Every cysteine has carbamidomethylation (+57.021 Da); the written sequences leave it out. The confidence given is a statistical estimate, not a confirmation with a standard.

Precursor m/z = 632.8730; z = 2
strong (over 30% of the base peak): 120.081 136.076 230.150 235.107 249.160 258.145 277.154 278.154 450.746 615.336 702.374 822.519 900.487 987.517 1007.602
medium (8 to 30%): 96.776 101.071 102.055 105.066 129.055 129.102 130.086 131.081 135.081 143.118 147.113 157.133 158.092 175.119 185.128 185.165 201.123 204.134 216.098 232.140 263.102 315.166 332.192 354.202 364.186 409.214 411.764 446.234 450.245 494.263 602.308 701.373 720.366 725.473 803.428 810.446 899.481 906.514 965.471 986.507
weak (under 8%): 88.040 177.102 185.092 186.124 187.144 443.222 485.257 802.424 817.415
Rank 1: unidentified

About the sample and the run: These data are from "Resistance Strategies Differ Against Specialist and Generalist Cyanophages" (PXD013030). Recorded for this sample: organism: Synechococcus; treatment: cyanophage infection. The digestion used trypsin. Instrument: Q Exactive; fragmentation: HCD.